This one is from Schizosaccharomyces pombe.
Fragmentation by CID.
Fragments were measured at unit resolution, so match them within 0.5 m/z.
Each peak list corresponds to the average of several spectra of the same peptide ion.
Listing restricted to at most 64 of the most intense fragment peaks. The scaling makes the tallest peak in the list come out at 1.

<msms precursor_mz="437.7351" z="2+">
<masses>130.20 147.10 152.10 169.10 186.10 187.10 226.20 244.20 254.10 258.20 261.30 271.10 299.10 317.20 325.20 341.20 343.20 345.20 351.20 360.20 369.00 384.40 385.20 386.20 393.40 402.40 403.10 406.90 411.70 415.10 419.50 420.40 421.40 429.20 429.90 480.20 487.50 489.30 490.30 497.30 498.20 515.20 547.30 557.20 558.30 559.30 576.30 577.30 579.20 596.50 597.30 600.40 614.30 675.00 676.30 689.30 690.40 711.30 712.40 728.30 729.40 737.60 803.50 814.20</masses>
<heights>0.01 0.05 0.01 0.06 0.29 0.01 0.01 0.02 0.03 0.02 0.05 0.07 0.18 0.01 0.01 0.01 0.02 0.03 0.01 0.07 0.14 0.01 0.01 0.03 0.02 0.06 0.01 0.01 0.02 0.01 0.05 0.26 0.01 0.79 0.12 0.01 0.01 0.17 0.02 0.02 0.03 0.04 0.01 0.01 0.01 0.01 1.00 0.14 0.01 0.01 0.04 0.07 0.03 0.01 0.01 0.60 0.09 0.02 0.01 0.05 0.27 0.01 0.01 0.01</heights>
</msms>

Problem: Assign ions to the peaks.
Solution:
147.10	y1 +K
261.30	y2 +N
360.20	y3 +V
489.30	y4 +E
576.30	y5 +S
689.30	y6 +I
345.20	y6^2
402.40	y7^2 +N
186.10	b2 +AN
299.10	b3 +I
386.20	b4 +S
515.20	b5 +E
614.30	b6 +V
728.30	b7 +N
169.10	b2-17
497.30	b5-18
498.20	b5-17
597.30	b6-17
711.30	b7-17
271.10	a3
429.20	parent-18^2
490.30	y4 M+1
577.30	y5 M+1
690.40	y6 M+1
712.40	b7-17 M+1

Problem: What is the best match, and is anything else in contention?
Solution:
* ANISEVNK | near certain

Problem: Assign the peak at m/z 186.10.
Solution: The peak at m/z 186.10 belongs to b2, i.e. the first 2 residues (AN), charge 1+.

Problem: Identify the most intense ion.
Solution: m/z: 576.30 | Ion: y5 | Description: the last 5 residues (SEVNK), charge 1+